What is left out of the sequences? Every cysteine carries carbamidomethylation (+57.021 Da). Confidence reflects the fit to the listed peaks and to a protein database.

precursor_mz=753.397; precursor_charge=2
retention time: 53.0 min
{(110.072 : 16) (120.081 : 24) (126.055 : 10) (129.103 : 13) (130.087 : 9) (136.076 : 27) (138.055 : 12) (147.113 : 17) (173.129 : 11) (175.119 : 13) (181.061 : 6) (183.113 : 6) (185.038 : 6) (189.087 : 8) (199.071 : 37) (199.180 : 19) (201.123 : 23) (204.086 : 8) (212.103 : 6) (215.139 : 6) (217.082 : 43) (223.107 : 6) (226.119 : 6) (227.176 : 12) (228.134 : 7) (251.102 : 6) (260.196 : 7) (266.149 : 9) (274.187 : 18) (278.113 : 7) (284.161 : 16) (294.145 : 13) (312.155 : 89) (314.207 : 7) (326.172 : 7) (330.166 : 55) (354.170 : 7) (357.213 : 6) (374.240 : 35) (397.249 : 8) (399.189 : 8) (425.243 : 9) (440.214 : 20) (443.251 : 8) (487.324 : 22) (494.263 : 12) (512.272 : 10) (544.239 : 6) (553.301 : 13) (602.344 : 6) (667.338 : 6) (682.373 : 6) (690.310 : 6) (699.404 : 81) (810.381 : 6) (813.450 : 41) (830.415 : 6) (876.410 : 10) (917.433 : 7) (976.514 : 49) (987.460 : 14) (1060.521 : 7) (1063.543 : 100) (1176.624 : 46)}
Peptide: ESILSYNPDINIK [firm, 99%]
Modifications: none
Molecular formula: C67H108N16O23
Monoisotopic mass: 1504.7773 Da
Share of listed intensity explained: 76%
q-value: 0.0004
Precursor neutral mass: 1504.779 Da
Residues whose order the peaks leave open: E1-S2, P8-D9
Marked peaks:
m/z 129.10: y1-H2O
m/z 130.09: y1-NH3
m/z 136.08: Imm-Y
m/z 147.11: y1
m/z 173.13: int. SI-CO
m/z 183.11: int. SI-H2O
m/z 189.09: a2
m/z 199.07: b2-H2O
m/z 199.18: int. IL-CO
m/z 201.12: int. SI
m/z 212.10: int. NP
m/z 217.08: b2
m/z 223.11: int. SY-CO
m/z 227.18: int. IL
m/z 228.13: int. IN
m/z 251.10: int. SY
m/z 260.20: y2
m/z 278.11: int. YN
m/z 312.16: b3-H2O
m/z 314.21: int. SIL
m/z 326.17: int. PDI
m/z 330.17: b3
m/z 357.21: y3-NH3
m/z 374.24: y3
m/z 425.24: b4-H2O
m/z 440.21: int. NPDI
m/z 443.25: b4
m/z 487.32: y4
m/z 512.27: b5-H2O
m/z 553.30: int. PDINI
m/z 682.37: y6-NH3
m/z 699.40: y6
m/z 813.45: y7
m/z 976.51: y8
m/z 1063.54: y9
m/z 1176.62: y10

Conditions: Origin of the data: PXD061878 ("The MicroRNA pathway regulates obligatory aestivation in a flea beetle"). Taxonomy: Psylliodes chrysocephalus. Sample conditions: material: whole body, adult females (pool of 4). Enzymatic digestion was performed using trypsin. The instrument was Q Exactive, and the fragmentation method was HCD.